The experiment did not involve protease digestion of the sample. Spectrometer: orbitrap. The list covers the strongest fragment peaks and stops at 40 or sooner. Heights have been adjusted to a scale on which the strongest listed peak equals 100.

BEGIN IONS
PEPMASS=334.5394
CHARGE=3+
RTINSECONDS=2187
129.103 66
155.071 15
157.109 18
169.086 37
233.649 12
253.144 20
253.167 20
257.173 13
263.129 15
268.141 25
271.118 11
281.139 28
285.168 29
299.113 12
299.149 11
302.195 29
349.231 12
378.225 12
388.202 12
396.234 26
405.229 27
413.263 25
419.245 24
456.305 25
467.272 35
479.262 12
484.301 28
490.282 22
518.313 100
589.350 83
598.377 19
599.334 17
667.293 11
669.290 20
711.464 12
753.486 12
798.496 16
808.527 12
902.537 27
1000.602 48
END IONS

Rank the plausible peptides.
  RQKALRMV	99%

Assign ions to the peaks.
405.229: y3 | 518.313: y4 | 589.350: y5 | 285.168: b2 | 413.263: b3 | 484.301: b4 | 753.486: b6 | 388.202: y3-17 | 268.141: b2-17 | 396.234: b3-17 | 467.272: b4-17 | 233.649: b4-18(2+) | 257.173: a2 | 456.305: a4

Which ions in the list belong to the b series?
b2, b3, b4 and b6.